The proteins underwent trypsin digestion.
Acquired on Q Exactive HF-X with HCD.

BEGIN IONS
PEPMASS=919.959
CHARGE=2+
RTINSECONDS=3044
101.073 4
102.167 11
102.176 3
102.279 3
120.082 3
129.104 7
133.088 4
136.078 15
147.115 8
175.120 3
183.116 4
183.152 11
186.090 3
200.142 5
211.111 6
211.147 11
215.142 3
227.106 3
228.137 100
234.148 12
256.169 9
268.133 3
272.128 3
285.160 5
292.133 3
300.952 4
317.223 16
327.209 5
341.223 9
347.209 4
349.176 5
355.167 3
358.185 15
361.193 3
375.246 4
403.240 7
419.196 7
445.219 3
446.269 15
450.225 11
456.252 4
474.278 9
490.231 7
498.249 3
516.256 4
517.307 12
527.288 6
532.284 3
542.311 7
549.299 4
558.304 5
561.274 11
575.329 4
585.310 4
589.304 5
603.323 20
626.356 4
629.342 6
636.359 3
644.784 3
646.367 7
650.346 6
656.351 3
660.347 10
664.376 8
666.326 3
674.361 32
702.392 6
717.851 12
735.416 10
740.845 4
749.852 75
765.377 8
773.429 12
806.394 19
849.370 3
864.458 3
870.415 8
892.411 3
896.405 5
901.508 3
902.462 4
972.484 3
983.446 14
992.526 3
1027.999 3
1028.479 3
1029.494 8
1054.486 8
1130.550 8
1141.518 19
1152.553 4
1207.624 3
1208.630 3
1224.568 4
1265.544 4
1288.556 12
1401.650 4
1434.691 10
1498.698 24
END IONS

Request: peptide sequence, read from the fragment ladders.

At charge 2+, a precursor m/z of 919.959 gives a neutral mass of 1837.903 Da.

y ions in order from the C-terminus, measured from water plus a proton (19.018):
y1 147.115: +128.097 = K
y2 234.148: +87.033 = S
y3 349.176: +115.028 = D
y4 450.225: +101.049 = T
y5 549.299: +99.074 = V
y6 650.346: +101.047 = T
y7 765.377: +115.031 = D
y9 983.446: +218.069 = tentatively A + M(+15.99), or M + S, order unknown
y10 1054.486: +71.040 = A
y11 1141.518: +87.032 = S
y12 1288.556: +147.038 = M(+15.99)
y13 1401.650: +113.094 = L/I
y14 1498.698: +97.048 = P
Between the last y ion and the whole peptide (MH+): 340.21 = an unresolved gap

b series, read from the N-terminus, beginning at a proton (1.007):
b2 228.137: +227.130 = tentatively A + R, or L/I + N, or Q + V, order unknown
b3 341.223: +113.086 = L/I

That gives (227.130 Da)LPLM(+15.99)SA(218.069 Da)DTVTDSK; these steps do not settle the rest. Any L could be I.

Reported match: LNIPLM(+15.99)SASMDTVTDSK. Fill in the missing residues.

Gap 227.130 -> LN (227.127)
Gap 218.069 -> SM (218.073)
The whole peptide comes to 1837.880 Da, against 1837.903 measured.

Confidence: very high
What each peak is: y1-H2O (129.104), y1 (147.115), int(IP-CO) (183.152), a2 (200.142), b2-NH3 (211.111), int(IP) (211.147), b2 (228.137), y2 (234.148), b3 (341.223), y3 (349.176), int(PLM(+15.99)) (358.185), int(PLM(+15.99)S) (445.219), y4 (450.225), int(PLM(+15.99)SA) (516.256), y5 (549.299), y12++ (644.784), y6 (650.346), y14-CH4SO++ (717.851), y14-H2O++ (740.845), y14++ (749.852), y7 (765.377), y15++ (806.394), y9 (983.446), y10 (1054.486), y11 (1141.518), y12 (1288.556), y13 (1401.650), y14-CH4SO (1434.691), y14 (1498.698)